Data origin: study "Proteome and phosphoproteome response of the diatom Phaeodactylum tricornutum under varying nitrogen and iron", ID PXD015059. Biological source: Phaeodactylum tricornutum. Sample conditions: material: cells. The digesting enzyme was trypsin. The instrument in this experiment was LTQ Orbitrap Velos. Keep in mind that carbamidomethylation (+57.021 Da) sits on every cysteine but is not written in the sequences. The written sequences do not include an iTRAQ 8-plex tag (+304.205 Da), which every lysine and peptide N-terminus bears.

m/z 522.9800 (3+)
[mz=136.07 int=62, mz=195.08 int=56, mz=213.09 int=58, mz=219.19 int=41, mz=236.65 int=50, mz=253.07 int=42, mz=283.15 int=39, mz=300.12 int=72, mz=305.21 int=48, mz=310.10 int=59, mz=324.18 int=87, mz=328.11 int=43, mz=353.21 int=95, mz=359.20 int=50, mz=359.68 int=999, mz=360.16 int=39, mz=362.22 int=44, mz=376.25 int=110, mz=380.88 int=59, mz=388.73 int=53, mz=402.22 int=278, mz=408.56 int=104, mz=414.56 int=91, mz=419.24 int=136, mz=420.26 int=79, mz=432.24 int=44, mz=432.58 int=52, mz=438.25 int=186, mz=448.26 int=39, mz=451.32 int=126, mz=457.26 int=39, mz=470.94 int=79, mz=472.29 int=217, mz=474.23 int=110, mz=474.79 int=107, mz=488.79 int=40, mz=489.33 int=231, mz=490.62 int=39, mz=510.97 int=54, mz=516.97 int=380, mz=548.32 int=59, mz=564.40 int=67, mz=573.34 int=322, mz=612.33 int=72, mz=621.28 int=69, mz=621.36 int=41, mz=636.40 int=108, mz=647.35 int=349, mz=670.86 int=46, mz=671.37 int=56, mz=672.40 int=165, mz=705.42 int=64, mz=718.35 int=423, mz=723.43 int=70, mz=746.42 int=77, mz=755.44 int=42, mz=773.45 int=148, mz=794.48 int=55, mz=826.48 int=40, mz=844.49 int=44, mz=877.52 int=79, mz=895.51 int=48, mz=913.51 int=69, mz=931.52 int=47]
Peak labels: 472.29 is y_4 | 236.65 is y_4++ | 573.34 is y_5 | 672.40 is y_6 | 773.45 is y_7 | 844.49 is y_8 | 931.52 is y_9 | 376.25 is b_1 | 489.33 is b_2 | 636.40 is b_3 | 723.43 is b_4 | 794.48 is b_5 | 895.51 is b_6 | 755.44 is y_7-H2O | 826.48 is y_8-H2O | 913.51 is y_9-H2O | 457.26 is y_9-H2O++ | 705.42 is b_4-H2O | 877.52 is b_6-H2O | 516.97 is prec-H2O+++
Possible sequences:
1. ALFSATVTPTVR	99%
Molecular formula: C64[13C]7H119N18[15N]O20; Theoretical neutral mass: 1565.9084 Da; Matched intensity: 33%; Backbone bonds with an ion: 8 of 11; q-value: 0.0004; Protein: RNA helicase (PHATRDRAFT_32758, B7FSJ5); Protein positions: 232-243; Species: Phaeodactylum tricornutum; Residues the ladder does not order: P9-R12